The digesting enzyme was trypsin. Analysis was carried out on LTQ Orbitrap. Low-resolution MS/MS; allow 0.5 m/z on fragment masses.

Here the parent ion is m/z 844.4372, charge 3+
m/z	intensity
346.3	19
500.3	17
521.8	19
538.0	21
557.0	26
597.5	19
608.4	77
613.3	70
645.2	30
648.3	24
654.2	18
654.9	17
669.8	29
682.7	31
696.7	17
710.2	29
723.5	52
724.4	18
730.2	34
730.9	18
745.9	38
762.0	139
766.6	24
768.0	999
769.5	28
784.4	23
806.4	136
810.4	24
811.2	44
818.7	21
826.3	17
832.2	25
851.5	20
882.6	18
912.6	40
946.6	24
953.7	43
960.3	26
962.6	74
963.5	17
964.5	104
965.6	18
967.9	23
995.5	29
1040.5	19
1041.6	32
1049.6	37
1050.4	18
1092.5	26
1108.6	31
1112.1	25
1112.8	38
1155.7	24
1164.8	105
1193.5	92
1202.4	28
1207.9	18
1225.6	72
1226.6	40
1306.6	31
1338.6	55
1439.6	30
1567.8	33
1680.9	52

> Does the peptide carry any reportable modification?
No reportable modification.

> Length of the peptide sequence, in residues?
It contains 23 residues.

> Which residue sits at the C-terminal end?
K, that is, lysine.

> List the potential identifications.
DDLRLPSDEALLTQIKDGFAEGK (prob. 99%)

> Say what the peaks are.
500.3 (b4), 608.4 (y6), 669.8 (b12++), 723.5 (y7), 724.4 (y7 iso1), 745.9 (y14++), 762.0 (y21-H2O+++), 768.0 (y21+++), 769.5 (a7), 784.4 (b14++), 806.4 (y22+++), 810.4 (y15++), 851.5 (y8), 912.6 (b8), 946.6 (y9-H2O), 953.7 (b17-H2O++), 960.3 (y18++), 962.6 (b17++), 964.5 (y9), 965.6 (y9 iso1), 1041.6 (b9), 1092.5 (y10), 1155.7 (b21-H2O++), 1164.8 (b21++), 1193.5 (y11 or b22++), 1225.6 (b11), 1226.6 (b11 iso1), 1306.6 (y12), 1338.6 (b12), 1439.6 (b13), 1567.8 (b14), 1680.9 (b15)

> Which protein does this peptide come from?
Translation initiation factor 5A C-terminal domain-containing protein (OsJ_12660, B9F5T2), residues 443 to 465 (not unique: other genes encoding it, 2).